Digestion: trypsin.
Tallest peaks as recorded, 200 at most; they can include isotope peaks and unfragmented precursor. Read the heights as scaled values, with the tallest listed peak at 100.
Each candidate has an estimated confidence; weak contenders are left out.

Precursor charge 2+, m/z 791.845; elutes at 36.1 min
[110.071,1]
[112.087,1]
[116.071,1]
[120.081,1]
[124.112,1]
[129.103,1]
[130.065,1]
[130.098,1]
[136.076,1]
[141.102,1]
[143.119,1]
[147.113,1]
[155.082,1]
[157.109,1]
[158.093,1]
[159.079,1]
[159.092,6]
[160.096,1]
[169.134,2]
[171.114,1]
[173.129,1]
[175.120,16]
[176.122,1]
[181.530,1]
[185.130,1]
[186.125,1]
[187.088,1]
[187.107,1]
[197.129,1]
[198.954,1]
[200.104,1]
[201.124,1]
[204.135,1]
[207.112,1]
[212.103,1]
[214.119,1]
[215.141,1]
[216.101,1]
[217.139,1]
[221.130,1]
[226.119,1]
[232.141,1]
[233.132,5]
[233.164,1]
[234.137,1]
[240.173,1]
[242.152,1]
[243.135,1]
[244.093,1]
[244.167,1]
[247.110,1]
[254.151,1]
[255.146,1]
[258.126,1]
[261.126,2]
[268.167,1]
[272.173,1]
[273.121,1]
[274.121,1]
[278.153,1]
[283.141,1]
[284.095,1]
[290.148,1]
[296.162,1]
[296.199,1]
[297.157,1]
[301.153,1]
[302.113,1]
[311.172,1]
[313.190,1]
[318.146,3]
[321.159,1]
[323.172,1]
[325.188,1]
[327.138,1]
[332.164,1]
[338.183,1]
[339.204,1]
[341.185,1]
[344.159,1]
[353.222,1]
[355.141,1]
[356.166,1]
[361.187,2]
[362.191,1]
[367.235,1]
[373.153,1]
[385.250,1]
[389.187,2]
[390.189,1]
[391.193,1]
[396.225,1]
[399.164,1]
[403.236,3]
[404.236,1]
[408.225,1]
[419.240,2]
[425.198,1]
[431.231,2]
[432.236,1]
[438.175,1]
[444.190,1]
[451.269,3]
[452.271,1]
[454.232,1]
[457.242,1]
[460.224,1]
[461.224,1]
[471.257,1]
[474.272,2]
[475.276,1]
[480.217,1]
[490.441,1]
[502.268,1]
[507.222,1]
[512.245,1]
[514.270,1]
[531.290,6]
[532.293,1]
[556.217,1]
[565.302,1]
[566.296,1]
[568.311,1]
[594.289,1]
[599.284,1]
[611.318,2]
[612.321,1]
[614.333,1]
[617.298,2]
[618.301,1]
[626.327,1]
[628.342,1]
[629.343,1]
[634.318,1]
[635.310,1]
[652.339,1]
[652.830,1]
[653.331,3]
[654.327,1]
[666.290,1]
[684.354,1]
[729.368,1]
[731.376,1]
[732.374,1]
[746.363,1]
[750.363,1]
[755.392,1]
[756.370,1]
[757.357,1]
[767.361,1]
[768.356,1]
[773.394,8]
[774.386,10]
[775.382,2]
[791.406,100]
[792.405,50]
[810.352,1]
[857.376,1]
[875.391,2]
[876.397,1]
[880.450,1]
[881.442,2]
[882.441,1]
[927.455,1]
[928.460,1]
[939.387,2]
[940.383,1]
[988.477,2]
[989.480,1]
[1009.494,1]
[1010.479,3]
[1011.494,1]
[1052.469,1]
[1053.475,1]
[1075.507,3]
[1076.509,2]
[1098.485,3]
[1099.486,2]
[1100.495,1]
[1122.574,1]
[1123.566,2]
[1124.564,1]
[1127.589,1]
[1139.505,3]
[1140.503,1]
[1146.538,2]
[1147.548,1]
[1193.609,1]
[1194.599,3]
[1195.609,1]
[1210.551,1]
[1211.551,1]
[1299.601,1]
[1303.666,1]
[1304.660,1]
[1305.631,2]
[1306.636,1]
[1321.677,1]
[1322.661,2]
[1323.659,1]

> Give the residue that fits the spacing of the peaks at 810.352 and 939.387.
gap=129.035; residue=glutamate (E); residue mass=129.043

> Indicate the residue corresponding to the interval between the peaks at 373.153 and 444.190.
A gap of 71.037 fits alanine (A), residue mass 71.037.

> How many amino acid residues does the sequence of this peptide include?
13 residues in total.

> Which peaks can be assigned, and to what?
112.087 immonium R-NH3, 120.081 immonium F, 157.109 y1-H2O, 158.093 y1-NH3, 159.079 a2, 159.092 immonium W, 160.096 immonium W 13C, 175.120 y1, 176.122 y1 13C, 255.146 y2-NH3, 272.173 y2, 355.141 b3-H2O, 373.153 b3, 419.240 y3, 444.190 b4, 810.352 y6, 875.391 y7-CH4SO, 876.397 y7-CH4SO 13C, 939.387 y7, 940.383 y7 13C, 988.477 y8-CH4SO, 989.480 y8-CH4SO 13C, 1052.469 y8, 1053.475 y8 13C, 1075.507 y9-CH4SO, 1076.509 y9-CH4SO 13C, 1139.505 y9, 1140.503 y9 13C, 1210.551 y10, 1211.551 y10 13C

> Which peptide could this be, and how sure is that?
#1 ADWASIEEM[Oxidation]DFPR (0.99)

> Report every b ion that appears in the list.
b3 and b4.

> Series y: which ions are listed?
y1, y2, y3, y6, y7, y8, y9 and y10.

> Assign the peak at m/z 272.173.
Peak m/z 272.173 -> y2: the last 2 residues (PR), charge 1+.

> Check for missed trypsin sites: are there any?
None were missed.